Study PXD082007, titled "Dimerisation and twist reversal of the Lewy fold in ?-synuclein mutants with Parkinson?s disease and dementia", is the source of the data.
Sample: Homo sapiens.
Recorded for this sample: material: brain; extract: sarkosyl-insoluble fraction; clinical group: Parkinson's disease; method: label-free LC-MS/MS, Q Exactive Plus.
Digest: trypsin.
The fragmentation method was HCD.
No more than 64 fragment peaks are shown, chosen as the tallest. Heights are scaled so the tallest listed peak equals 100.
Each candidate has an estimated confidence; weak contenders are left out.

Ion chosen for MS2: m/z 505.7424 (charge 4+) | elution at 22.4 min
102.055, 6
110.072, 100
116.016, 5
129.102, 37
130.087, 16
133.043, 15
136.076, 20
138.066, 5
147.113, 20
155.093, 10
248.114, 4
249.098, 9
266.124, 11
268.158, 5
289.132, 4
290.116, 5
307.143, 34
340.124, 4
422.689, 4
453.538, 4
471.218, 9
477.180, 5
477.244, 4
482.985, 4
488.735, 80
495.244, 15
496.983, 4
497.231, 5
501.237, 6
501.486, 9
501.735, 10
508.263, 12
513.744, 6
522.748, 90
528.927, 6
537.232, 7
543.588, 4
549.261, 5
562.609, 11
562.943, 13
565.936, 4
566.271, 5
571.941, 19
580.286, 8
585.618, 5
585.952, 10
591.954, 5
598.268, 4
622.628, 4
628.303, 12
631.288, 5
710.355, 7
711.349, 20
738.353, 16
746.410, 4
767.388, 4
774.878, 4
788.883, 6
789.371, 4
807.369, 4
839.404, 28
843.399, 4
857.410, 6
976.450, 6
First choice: HQLRYYDHRVDTEC(cam)K (0.99)
PTMs: carbamidomethylation on C14 | Share of listed intensity explained: 71% | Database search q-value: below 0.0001 | Protein: Myotubularin-related protein 5 (SBF1, O95248) | Organism: Homo sapiens | Neutral mass: 2018.940 Da | Order not shown by the fragments: L3-R4, Y5-D7, H8-D11
Interpreted peaks:
147.113,y1
307.143,y2
537.232,y4
522.748,y8++
585.618,y13+++
628.303,y14+++
266.124,b2
268.158,b4++
488.735,b7++
495.244,b11+++
528.927,b12+++
857.410,b13++
571.941,b13+++
129.102,y1-H2O
130.087,y1-NH3
289.132,y2-H2O
290.116,y2-NH3
513.744,y8-H2O++
248.114,b2-H2O
249.098,b2-NH3
501.237,precursor-H2O++++
501.486,precursor-NH3++++
508.263,int. DHRV
102.055,Imm-E
110.072,Imm-H
133.043,Imm-C(cam)
136.076,Imm-Y
501.735,precursor-NH3++++ isotope
585.952,y13+++ isotope